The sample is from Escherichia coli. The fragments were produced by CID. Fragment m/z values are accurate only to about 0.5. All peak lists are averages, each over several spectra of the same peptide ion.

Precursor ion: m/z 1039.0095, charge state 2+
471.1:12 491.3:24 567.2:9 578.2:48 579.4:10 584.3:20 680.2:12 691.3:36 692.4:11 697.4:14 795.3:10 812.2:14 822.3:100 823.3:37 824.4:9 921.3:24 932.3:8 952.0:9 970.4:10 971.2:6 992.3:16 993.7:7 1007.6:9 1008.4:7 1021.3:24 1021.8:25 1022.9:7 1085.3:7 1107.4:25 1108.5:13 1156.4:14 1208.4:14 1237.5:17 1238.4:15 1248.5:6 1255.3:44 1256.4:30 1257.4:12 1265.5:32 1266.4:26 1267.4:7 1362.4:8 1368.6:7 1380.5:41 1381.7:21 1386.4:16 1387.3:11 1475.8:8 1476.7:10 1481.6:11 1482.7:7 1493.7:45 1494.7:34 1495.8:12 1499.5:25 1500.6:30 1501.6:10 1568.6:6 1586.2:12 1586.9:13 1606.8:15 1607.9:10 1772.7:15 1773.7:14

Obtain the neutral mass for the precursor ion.
The value is 2076.004 Da, the product of (m/z − 1.00728) and 2.

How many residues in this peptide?
A total of 21 residues.

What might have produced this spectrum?
DVANAILDGTDAVMLSGESAK (almost certain, 99%)

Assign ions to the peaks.
ion	m/z
b5	471.1
y5	491.3
b6-NH3	567.2
y6	578.2
b6	584.3
b7-NH3	680.2
y7	691.3
y7 isotope	692.4
b7	697.4
b8-NH3	795.3
b8	812.2
y8	822.3
y8 isotope	823.3
y9	921.3
y19^2+	932.3
b10	970.4
y10	992.3
b11	1085.3
y11	1107.4
y11 isotope	1108.5
b12	1156.4
y12	1208.4
b13-H2O	1237.5
b13-H2O isotope	1238.4
y13-NH3	1248.5
b13	1255.3
b13 isotope	1256.4
y13	1265.5
y13 isotope	1266.4
y14-H2O	1362.4
b14-H2O	1368.6
y14	1380.5
y14 isotope	1381.7
b14	1386.4
b14 isotope	1387.3
y15-H2O	1475.8
b15-H2O	1481.6
y15	1493.7
y15 isotope	1494.7
b15	1499.5
b16-H2O	1568.6
b16	1586.9
y16	1606.8
y16 isotope	1607.9
b18	1772.7
b18 isotope	1773.7

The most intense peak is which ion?
The peak at m/z 822.3 is assigned to y8, which represents the last 8 residues (MLSGESAK), charge 1+.

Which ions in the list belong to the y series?
y5, y6, y7, y8, y9, y10, y11, y12, y13, y14, y15, y16 and y19.

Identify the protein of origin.
Pyruvate kinase I (pykF, P0AD61), residues 297 to 317.